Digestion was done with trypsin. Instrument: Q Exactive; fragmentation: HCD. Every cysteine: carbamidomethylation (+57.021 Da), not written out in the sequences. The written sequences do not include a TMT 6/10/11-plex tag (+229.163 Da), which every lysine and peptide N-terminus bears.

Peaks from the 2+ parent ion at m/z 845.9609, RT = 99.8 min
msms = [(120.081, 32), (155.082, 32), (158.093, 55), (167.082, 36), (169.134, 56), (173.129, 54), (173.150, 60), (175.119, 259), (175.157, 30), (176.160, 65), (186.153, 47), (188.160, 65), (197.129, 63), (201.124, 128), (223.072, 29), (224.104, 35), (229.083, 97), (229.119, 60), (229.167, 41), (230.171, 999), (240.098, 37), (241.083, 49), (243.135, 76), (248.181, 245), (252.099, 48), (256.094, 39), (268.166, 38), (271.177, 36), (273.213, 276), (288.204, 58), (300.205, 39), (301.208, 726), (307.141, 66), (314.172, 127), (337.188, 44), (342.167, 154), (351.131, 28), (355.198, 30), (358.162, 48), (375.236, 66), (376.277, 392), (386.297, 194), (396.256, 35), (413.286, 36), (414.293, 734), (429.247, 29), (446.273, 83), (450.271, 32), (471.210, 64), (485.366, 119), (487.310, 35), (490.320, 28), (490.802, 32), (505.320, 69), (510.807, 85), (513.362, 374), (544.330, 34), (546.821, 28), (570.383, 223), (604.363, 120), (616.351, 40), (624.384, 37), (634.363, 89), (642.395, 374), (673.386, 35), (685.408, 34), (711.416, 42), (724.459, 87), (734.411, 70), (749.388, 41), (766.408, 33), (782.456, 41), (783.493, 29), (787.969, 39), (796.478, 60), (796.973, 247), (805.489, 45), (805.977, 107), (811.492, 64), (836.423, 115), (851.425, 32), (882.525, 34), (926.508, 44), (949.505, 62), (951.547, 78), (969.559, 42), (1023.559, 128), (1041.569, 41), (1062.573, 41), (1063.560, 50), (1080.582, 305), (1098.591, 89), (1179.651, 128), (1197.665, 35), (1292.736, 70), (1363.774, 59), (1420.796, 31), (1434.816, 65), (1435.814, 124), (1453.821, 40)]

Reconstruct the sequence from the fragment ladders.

The precursor at m/z 845.9609 with charge 2+ has a neutral mass of 1689.907 Da.

The y-ion series, read from the C-terminus, with a start of 19.018 (water plus a proton):
y1 175.119: +156.101 = R
y2 288.204: +113.085 = L/I
y3 375.236: +87.032 = S
y4 446.273: +71.037 = A
y6 642.395: +196.122 = perhaps P + V (order unknown)
Spacing between the final y ion and MH+: 1048.52 = residues not identified by this step

b ions: N-terminus first, starting mass one proton (1.007):
b1 301.208: +300.201 = A with the terminal +229.16
b2 414.293: +113.085 = L/I
b3 513.362: +99.069 = V
b4 570.383: +57.021 = G
b6 724.459: +154.076 = perhaps G + P (order unknown)
b7 811.492: +87.033 = S
b8 882.525: +71.033 = A

Given the precursor mass, the b ion at 882.525 and the y ion at 642.395 break bonds that are 167.00 apart: S(+79.97)

Combined: ALVG(154.076 Da)SAS(ph)(196.122 Da)ASLR. These steps give only the mass of each gap. L is written for L/I.

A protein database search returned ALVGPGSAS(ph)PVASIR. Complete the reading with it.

- PG: calculated 154.074, observed 154.076
- PV: calculated 196.121, observed 196.122
The whole peptide comes to 1689.902 Da, against 1689.907 measured.

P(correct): 99%
Peak labels: 155.082: GP internal, 158.093: y1-17, 169.134: PV-28 internal, 173.129: SI-28 internal, 175.119: y1, 197.129: PV internal, 201.124: SI internal, 230.171: tag ion, 268.166: PVA internal, 271.177: y2-17, 273.213: a1, 288.204: y2, 301.208: b1, 355.198: PVAS internal, 375.236: y3, 386.297: a2, 414.293: b2, 429.247: y4-17, 446.273: y4, 485.366: a3, 513.362: b3, 570.383: b4, 624.384: y6-18, 642.395: y6, 711.416: y7-98, 724.459: b6, 782.456: y8-98, 783.493: a7, 796.973: prec-98(2+), 811.492: b7, 882.525: b8, 926.508: y10-98, 951.547: b9-98, 1023.559: y11-98, 1080.582: y12-98, 1179.651: y13-98, 1292.736: y14-98